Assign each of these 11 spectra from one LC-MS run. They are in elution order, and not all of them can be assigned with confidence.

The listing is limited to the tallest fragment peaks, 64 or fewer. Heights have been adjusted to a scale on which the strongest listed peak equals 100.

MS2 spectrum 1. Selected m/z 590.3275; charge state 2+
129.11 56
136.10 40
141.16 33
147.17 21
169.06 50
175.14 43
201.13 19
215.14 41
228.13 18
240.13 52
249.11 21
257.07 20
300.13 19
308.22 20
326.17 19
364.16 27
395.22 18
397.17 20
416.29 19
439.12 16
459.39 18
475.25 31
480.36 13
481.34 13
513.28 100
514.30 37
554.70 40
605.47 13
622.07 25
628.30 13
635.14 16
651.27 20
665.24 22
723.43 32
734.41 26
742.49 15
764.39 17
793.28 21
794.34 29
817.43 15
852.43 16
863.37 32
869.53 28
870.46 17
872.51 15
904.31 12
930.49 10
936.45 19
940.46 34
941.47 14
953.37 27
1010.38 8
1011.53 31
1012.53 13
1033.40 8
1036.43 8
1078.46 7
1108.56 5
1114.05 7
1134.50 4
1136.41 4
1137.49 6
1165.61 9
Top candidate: APAAQLDPQLR
Confidence in the match: 99%
Runners-up: -
Modifications: none
Backbone bonds with an ion: 9 of 10
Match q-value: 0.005
Fragment matches: 175.14 y1, 416.29 y3, 513.28 y4, 628.30 y5, 869.53 y7, 940.46 y8, 1011.53 y9, 1108.56 y10, 554.70 y10 2+, 169.06 b2, 240.13 b3, 439.12 b5, 764.39 b8, 852.43 y7-NH3, 141.16 a2, 514.30 y4 13C, 870.46 y7 13C, 941.47 y8 13C, 1012.53 y9 13C

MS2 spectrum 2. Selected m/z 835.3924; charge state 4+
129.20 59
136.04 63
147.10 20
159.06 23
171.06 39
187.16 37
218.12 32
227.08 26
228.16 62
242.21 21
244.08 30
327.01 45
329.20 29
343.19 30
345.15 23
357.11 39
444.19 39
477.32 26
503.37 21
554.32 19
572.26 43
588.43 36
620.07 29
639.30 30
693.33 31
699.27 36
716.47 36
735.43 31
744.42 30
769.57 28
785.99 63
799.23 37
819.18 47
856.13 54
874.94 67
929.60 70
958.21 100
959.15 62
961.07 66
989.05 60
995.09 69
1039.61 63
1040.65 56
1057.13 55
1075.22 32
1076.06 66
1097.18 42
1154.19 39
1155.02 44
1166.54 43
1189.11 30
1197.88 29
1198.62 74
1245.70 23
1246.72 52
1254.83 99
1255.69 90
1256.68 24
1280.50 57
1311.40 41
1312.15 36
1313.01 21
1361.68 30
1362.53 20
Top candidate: IGGETGTTINSN(+0.98)DYGFGGQKRPLDDGDQPEAK
Confidence in the match: 30%
Runners-up: IGGETGTTINSNDYGFGGQKRPLDDGDQPEAK at M+1 30%; IGGETGTTIN(+0.98)SNDYGFGGQKRPLDDGDQPEAK 25%; another sequence or form 15%
Fragment matches, taking the likeliest candidate: 147.10 y1, 218.12 y2, 444.19 y4, 572.26 y5, 744.42 y7, 856.13 y16 2+, 929.60 y17 2+, 620.07 y17 3+, 958.21 y18 2+, 639.30 y18 3+, 1039.61 y19 2+, 1097.18 y20 2+, 1155.02 y21 2+, 1197.88 y22 2+, 874.94 y24 3+, 995.09 y28 3+, 1057.13 y30 3+, 1076.06 y31 3+, 171.06 b2, 228.16 b3, 357.11 b4, 129.20 y1-H2O, 554.32 y5-H2O, 329.20 y3-H2O or a4, 799.23 y22 3+ or y14 2+, 136.04 immonium Y

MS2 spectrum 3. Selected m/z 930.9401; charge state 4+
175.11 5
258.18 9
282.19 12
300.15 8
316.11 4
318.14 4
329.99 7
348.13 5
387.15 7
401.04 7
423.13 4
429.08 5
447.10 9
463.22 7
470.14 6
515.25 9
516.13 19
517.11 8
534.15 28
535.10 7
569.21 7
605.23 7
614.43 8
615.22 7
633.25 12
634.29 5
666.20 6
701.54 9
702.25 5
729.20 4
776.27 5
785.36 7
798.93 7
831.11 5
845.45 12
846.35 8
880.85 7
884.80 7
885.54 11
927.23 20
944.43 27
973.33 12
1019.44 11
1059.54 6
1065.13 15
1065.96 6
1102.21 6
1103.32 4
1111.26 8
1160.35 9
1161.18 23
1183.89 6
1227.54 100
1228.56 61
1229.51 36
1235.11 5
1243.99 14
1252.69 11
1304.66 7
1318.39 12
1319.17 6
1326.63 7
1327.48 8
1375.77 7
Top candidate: LASEQHAEEEEDFAKERYGVPSMIQSQDKPDR at M+1
Confidence in the match: 90%
Runners-up: -
Modifications: none
Backbone bonds with an ion: 9 of 31
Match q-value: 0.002
Fragment matches: 175.11 y1, 387.15 y3, 515.25 y4, 258.18 y4 2+, 845.45 y7, 423.13 y7 2+, 973.33 y8, 1304.66 y11, 701.54 y12 2+, 401.04 b4, 666.20 b6, 1160.35 b20 2+, 846.35 y7 13C

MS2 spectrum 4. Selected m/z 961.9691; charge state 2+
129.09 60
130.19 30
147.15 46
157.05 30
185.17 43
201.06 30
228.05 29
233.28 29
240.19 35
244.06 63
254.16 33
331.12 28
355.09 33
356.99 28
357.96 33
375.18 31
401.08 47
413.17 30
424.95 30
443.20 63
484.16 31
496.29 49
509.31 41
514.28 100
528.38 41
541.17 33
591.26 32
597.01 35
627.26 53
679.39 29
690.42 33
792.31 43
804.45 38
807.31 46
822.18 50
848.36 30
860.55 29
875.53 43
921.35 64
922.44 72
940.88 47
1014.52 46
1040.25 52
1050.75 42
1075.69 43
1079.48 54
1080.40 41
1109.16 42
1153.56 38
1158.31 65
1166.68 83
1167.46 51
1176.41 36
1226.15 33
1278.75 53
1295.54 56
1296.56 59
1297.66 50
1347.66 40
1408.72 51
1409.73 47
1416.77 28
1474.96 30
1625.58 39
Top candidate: ALISELESGTNSESEEVK at M+1
Confidence in the match: 98%
Runners-up: -
Modifications: none
Backbone bonds with an ion: 10 of 17
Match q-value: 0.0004
Fragment matches: 147.15 y1, 375.18 y3, 591.26 y5, 807.31 y7, 921.35 y8, 1079.48 y10, 1166.68 y11, 1295.54 y12, 1408.72 y13, 185.17 b2, 514.28 b5, 627.26 b6, 129.09 y1-H2O, 228.05 y2-H2O, 860.55 y16-H2O 2+, 496.29 b5-H2O, 157.05 a2, 1080.40 y10 13C, 1409.73 y13 13C

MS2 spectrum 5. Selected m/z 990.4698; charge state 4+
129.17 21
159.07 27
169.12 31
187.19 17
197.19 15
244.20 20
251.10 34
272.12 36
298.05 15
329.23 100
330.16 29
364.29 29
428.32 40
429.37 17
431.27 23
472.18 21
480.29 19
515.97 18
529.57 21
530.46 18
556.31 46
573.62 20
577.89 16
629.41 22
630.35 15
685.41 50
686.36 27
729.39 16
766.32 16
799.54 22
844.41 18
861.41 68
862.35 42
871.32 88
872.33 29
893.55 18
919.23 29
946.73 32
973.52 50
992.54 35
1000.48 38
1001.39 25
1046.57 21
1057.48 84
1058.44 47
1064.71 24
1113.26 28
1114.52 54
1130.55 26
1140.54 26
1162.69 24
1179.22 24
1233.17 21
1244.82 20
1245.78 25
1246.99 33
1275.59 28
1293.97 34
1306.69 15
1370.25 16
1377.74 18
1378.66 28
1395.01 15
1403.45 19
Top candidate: no peptide assigned

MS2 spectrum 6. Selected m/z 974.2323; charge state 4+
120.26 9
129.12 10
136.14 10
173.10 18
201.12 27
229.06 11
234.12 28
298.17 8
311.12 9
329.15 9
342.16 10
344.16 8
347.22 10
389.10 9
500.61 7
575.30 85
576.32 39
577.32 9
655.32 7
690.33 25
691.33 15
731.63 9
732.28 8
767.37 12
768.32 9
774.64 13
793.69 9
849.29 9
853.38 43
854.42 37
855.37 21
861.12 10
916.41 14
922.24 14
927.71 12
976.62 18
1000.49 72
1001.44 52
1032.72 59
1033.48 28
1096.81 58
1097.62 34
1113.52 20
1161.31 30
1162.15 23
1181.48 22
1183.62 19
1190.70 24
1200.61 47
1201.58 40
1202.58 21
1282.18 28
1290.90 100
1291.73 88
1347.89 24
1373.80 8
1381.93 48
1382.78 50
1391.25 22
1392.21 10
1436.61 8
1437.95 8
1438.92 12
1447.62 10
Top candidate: LSQYQEPHSLPGVRVDSGIQEGSDISIFYDPMISK at M+1
Confidence in the match: 75%
Runners-up: LSQYQEPHSLPGVRVDSGIQ(+0.98)EGSDISIFYDPMISK 5%; another sequence or form 20%
Fragment matches, taking the likeliest candidate: 234.12 y2, 347.22 y3, 575.30 y5, 690.33 y6, 853.38 y7, 1000.49 y8, 500.61 y8 2+, 1113.52 y9, 1200.61 y10, 201.12 b2, 329.15 b3, 1436.61 b13, 1032.72 b19 2+, 1096.81 b20 2+, 731.63 b20 3+, 1161.31 b21 2+, 774.64 b21 3+, 793.69 b22 3+, 1290.90 b24 2+, 927.71 b26 3+, 129.12 y1-H2O, 311.12 b3-H2O, 732.28 b6-NH3, 1381.93 b26-H2O 2+, 173.10 a2, 136.14 immonium Y, 576.32 y5 13C, 1001.44 y8 13C, 1201.58 y10 13C

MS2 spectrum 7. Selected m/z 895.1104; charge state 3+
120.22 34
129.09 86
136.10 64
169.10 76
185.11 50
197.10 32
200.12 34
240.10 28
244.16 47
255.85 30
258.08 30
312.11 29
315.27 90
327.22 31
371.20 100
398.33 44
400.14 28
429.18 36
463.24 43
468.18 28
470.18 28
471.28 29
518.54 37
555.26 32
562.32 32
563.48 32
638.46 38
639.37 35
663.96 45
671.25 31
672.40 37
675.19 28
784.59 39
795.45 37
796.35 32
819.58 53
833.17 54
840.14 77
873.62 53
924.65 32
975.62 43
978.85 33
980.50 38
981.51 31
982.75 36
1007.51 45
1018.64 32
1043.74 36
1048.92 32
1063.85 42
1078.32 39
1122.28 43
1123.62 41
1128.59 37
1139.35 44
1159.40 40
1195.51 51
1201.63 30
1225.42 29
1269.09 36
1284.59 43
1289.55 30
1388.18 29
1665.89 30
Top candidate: AGADIELGCSTPLMEAAQEGHLELVK at M+1
Confidence in the match: 85%
Runners-up: AGADIELGCSTPLMEAAQ(+0.98)EGHLELVK 5%
Modifications: none
Backbone bonds with an ion: 10 of 25
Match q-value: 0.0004
Fragment matches, taking the likeliest candidate: 795.45 y7, 924.65 y8, 1123.62 y10, 784.59 y14 2+, 833.17 y15 2+, 978.85 y18 2+, 1063.85 y20 2+, 129.09 b2, 200.12 b3, 315.27 b4, 1018.64 b11, 470.18 y4-H2O, 471.28 y4-NH3, 400.14 a5

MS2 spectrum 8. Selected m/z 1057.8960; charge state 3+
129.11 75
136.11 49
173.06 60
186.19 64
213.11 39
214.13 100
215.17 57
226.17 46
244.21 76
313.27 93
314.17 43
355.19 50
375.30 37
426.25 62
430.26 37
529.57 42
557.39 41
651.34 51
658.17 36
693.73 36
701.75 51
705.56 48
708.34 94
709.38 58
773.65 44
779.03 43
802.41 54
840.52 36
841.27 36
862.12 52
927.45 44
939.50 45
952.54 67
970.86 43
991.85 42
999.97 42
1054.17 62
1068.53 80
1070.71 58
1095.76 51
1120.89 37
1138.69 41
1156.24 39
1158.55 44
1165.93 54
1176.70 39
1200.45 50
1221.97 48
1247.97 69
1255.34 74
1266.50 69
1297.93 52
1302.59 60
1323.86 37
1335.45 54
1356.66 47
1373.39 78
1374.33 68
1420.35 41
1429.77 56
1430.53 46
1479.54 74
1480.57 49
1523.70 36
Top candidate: NVVIVDGVRTPFLLSGTTYADLMPHDLAR at M+1
Confidence in the match: 90%
Runners-up: -
Modifications: none
Backbone bonds with an ion: 7 of 28
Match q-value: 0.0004
Fragment matches: 708.34 y6, 1138.69 y10, 1266.50 y23 2+, 1323.86 y24 2+, 1373.39 y25 2+, 1429.77 y26 2+, 1479.54 y27 2+, 214.13 b2, 313.27 b3, 426.25 b4, 186.19 a2, 952.54 y8 or b9, 136.11 immonium Y

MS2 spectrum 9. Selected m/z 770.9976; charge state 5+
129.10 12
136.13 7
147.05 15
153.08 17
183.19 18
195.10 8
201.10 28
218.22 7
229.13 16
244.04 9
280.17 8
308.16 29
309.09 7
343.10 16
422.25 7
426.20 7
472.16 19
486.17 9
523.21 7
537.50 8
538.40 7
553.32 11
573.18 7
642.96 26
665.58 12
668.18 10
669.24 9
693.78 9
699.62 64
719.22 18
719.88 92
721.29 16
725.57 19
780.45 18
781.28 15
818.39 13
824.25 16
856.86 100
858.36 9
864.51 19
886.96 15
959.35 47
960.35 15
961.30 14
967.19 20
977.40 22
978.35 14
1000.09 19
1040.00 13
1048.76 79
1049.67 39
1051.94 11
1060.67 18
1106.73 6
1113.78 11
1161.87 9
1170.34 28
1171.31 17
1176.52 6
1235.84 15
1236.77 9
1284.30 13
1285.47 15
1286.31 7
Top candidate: ASPSSVDPVIPPIPMNEPPPGFRDILLREGPEGFAK with an aluminium ion in place of three protons (+23.958 Da) (unlocalised)
Confidence in the match: 40%
Runners-up: another sequence or form 60%
Fragment matches: 147.05 y1, 218.22 y2, 183.19 y3 2+, 422.25 y4, 665.58 y12 2+, 1000.09 y18 2+, 1048.76 y19 2+, 699.62 y19 3+, 780.45 y21 3+, 824.25 y22 3+, 1284.30 y23 2+, 856.86 y23 3+, 343.10 b4, 668.18 b7, 864.51 b9, 977.40 b10, 129.10 y1-H2O, 201.10 y2-NH3, 1170.34 y21 2+ or y32 3+, 1235.84 y22 2+ or b35 3+, 978.35 b10 13C

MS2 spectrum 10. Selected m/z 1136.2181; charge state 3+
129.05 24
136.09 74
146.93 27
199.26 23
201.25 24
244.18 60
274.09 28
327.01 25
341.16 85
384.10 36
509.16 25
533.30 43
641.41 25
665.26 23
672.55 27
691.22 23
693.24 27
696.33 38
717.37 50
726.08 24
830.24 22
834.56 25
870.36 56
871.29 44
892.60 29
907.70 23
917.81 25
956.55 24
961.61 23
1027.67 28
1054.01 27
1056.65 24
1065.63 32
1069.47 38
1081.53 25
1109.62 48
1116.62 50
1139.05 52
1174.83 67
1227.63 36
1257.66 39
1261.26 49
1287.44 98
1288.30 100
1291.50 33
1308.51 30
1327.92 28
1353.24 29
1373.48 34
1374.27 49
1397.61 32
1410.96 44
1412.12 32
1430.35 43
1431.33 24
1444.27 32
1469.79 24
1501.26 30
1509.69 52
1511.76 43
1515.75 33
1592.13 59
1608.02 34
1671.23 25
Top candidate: GYYYNGDPSGLPTRLTLEFSAFDVNTPTPGR at M+1
Confidence in the match: 85%
Runners-up: another sequence or form 15%
Modifications: none
Backbone bonds with an ion: 7 of 30
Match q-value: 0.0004
Fragment matches: 956.55 y9, 1174.83 y11, 1287.44 y24 2+, 1373.48 y26 2+, 1430.35 y27 2+, 1511.76 y28 2+, 384.10 b3, 274.09 b4 2+, 693.24 b13 2+, 1116.62 b20 2+, 509.16 y5-H2O or b9 2+, 136.09 immonium Y

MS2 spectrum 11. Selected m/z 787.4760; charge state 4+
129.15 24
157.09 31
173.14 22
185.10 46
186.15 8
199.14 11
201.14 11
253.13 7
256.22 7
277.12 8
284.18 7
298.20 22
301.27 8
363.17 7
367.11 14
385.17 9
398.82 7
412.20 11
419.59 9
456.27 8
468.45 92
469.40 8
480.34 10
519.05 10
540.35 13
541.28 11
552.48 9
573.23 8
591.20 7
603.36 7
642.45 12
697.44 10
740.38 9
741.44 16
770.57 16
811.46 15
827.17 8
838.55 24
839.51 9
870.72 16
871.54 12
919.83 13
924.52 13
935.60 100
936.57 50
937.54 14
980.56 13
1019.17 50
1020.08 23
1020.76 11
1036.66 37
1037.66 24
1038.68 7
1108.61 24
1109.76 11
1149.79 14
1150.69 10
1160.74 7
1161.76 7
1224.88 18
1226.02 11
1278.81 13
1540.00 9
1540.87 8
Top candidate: IALASLKPSVQPTVSLGGFEITPPVILRLK at M+2
Confidence in the match: 99%
Runners-up: -
Modifications: none
Backbone bonds with an ion: 17 of 29
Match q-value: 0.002
Fragment matches: 642.45 y5, 741.44 y6, 838.55 y7, 935.60 y8, 468.45 y8 2+, 1036.66 y9, 519.05 y9 2+, 1149.79 y10, 1278.81 y11, 1540.00 y14, 770.57 y14 2+, 827.17 y15 2+, 870.72 y16 2+, 1019.17 y19 2+, 1224.88 y23 2+, 185.10 b2, 298.20 b3, 456.27 b5, 697.44 b7, 980.56 b10, 1108.61 b11, 603.36 b12 2+, 129.15 y1-H2O, 157.09 a2, 839.51 y7 13C, 936.57 y8 13C, 1037.66 y9 13C, 1109.76 b11 13C, 1150.69 y10 13C, 1540.87 y14 13C

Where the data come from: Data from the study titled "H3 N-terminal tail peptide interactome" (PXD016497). Organism: Xenopus laevis. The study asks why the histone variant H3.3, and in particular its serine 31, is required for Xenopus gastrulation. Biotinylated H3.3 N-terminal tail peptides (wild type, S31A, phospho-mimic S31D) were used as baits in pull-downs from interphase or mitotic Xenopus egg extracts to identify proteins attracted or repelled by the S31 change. Sample details: material: egg extract; extract: biotinylated H3.3 N-terminal tail peptide pull-down, streptavidin beads. Protease: trypsin. The spectra come from Orbitrap Fusion, and fragmentation was by HCD. Expect fragment mass errors of up to 0.5 m/z.